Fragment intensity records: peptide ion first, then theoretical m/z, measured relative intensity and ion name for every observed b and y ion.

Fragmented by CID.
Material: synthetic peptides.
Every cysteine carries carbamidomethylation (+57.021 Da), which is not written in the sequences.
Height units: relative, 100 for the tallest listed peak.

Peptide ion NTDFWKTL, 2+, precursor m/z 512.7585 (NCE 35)
[
* (216.098, 50) = b2
* (233.150, 40) = y2
* (331.125, 15) = b3
* (361.245, 40) = y3
* (447.211, 20) = b7++
* (455.737, 20) = y7++
* (478.193, 25) = b4
* (547.324, 50) = y4
* (664.273, 40) = b5
* (694.392, 45) = y5
* (792.367, 35) = b6
* (809.419, 100) = y6
* (893.415, 35) = b7
]

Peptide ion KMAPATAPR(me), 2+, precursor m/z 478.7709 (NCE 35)
[
* (189.135, 2) = y1
* (214.620, 5) = b4++
* (260.143, 9) = b2
* (286.187, 5) = y2
* (313.685, 29) = y6++
* (331.180, 22) = b3
* (336.181, 1) = b7++
* (349.203, 13) = y7++
* (357.224, 7) = y3
* (384.707, 1) = b8++
* (414.723, 3) = y8++
* (428.233, 2) = b4
* (458.272, 12) = y4
* (499.270, 2) = b5
* (529.309, 7) = y5
* (600.317, 2) = b6
* (626.362, 100) = y6
* (671.354, 3) = b7
* (697.399, 70) = y7
* (768.407, 2) = b8
* (828.440, 64) = y8
]

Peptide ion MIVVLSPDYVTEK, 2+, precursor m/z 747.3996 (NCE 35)
[
* (245.132, 8) = b2
* (344.200, 16) = b3
* (377.203, 4) = y3
* (443.269, 23) = b4
* (476.271, 2) = y4
* (556.353, 34) = b5
* (625.337, 18) = y11++
* (639.335, 2) = y5
* (643.385, 20) = b6
* (851.415, 53) = y7
* (938.447, 100) = y8
* (1051.531, 47) = y9
* (1117.596, 5) = b10
* (1150.599, 22) = y10
* (1218.644, 1) = b11
* (1249.667, 15) = y11
* (1347.687, 2) = b12
]

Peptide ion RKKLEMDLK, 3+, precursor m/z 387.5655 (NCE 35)
[
* (147.113, 4) = y1
* (207.153, 2) = b3++
* (260.197, 39) = y2
* (263.695, 2) = b4++
* (285.203, 1) = b2
* (328.216, 2) = b5++
* (374.699, 4) = y6++
* (375.224, 12) = y3
* (393.736, 2) = b6++
* (413.298, 4) = b3
* (438.747, 2) = y7++
* (451.250, 100) = b7++
* (502.794, 3) = y8++
* (506.264, 2) = y4
* (507.792, 10) = b8++
* (635.307, 1) = y5
]

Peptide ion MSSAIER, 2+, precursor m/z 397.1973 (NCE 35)
[
* (175.119, 3) = y1
* (219.080, 40) = b2
* (288.161, 7) = y5++
* (304.162, 10) = y2
* (306.112, 3) = b3
* (331.677, 2) = y6++
* (377.149, 5) = b4
* (417.246, 21) = y3
* (488.283, 14) = y4
* (490.233, 4) = b5
* (575.315, 100) = y5
* (619.276, 1) = b6
* (662.347, 68) = y6
]

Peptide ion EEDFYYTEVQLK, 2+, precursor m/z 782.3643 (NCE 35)
[
* (260.197, 3) = y2
* (374.119, 3) = b3
* (388.255, 8) = y3
* (487.324, 16) = y4
* (521.188, 4) = b4
* (522.274, 1) = y8++
* (595.808, 1) = y9++
* (616.366, 22) = y5
* (653.322, 3) = y10++
* (684.251, 15) = b5
* (717.414, 63) = y6
* (847.314, 13) = b6
* (880.477, 100) = y7
* (948.362, 5) = b7
* (1043.541, 62) = y8
* (1077.405, 5) = b8
* (1176.473, 8) = b9
* (1190.609, 7) = y9
* (1304.532, 4) = b10
* (1305.636, 10) = y10
* (1417.616, 5) = b11
]

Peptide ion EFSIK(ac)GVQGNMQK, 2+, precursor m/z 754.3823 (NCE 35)
[
* (275.171, 2) = y2
* (353.171, 2) = y6++
* (364.150, 2) = b3
* (406.212, 6) = y3
* (431.216, 7) = y8++
* (477.234, 3) = b4
* (516.269, 12) = y9++
* (520.255, 6) = y4
* (572.811, 10) = y10++
* (577.276, 39) = y5
* (616.327, 24) = y11++
* (647.340, 14) = b5
* (689.861, 3) = y12++
* (704.361, 3) = b6
* (705.335, 51) = y6
* (803.430, 11) = b7
* (804.403, 8) = y7
* (861.425, 100) = y8
* (931.488, 14) = b8
* (988.510, 3) = b9
* (1031.530, 49) = y9
* (1102.553, 5) = b10
* (1144.614, 4) = y10
* (1231.646, 5) = y11
* (1233.593, 5) = b11
* (1361.652, 7) = b12
]